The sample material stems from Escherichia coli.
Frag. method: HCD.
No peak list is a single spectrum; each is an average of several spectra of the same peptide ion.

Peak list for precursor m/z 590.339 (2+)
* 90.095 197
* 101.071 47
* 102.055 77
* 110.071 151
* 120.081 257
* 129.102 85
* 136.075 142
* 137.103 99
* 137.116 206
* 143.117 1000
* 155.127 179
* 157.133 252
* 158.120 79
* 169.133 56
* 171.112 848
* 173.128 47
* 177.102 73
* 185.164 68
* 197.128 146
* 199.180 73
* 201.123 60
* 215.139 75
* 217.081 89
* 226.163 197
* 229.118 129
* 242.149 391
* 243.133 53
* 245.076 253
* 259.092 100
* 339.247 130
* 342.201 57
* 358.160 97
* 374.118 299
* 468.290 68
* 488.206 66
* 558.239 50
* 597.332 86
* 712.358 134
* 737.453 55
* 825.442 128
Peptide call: GLALLDEELAK(+8)
ID confidence: 0.99
PTMs: a heavy SILAC label on K11
Formula: C46[13C]6H90N10[15N]2O18
Intensity explained: 71%
Bond coverage: 9 of 10
From protein: Alanine--tRNA ligase (alaS, P00957)
Species: Escherichia coli
Stretches of unproven order: G1-L2
Fragment annotation: 102.06 = E immonium | 137.12 = y1-H2O | 143.12 = a2 | 155.13 = y1 | 171.11 = b2 | 201.12 = LD-CO internal | 215.14 = EL-CO internal | 217.08 = DE-CO internal | 226.16 = y2 | 229.12 = LD internal | 242.15 = b3 | 243.13 = EL internal | 245.08 = DE internal | 259.09 = EE internal | 339.25 = y3 | 342.20 = LLD internal | 358.16 = LDE internal | 374.12 = DEE internal | 468.29 = y4 | 597.33 = y5 | 712.36 = y6 | 825.44 = y7